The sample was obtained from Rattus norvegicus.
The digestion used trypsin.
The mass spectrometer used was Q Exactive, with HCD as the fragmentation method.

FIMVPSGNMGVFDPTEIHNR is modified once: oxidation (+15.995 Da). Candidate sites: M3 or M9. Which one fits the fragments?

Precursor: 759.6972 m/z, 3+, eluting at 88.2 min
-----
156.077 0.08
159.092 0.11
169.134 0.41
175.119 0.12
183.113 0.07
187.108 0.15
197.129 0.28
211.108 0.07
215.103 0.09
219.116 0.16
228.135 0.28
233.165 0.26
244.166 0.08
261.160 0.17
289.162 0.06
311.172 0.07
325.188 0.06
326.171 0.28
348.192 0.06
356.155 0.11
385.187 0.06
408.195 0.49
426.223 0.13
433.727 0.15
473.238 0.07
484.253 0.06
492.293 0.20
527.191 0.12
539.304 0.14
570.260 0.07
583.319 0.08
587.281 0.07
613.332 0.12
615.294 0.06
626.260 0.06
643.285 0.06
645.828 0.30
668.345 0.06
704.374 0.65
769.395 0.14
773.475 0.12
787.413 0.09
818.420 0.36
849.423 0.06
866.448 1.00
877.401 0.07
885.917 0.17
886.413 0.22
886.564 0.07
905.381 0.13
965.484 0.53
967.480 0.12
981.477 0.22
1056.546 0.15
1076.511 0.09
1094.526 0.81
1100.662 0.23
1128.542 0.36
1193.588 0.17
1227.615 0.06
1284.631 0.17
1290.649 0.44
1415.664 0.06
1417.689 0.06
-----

Putting the modification on M3 matches b3 at 408.195, y16++ at 885.917 and y12 at 1415.664; putting it on M9 does not. The position is M3, as in FIM[+15.9949]VPSGNMGVFDPTEIHNR.

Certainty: very strong
Identified fragments: [(175.119, "y1"), (233.165, "a2"), (261.160, "b2"), (289.162, "y2"), (356.155, "PSGN internal"), (408.195, "b3"), (426.223, "y3"), (433.727, "y7++"), (539.304, "y4"), (668.345, "y5"), (769.395, "y6"), (849.423, "y7-NH3"), (866.448, "y7"), (877.401, "y16-NH3++"), (885.917, "y16++"), (886.413, "y16++ M+1"), (981.477, "y8"), (1128.542, "y9"), (1227.615, "y10"), (1284.631, "y11"), (1415.664, "y12")]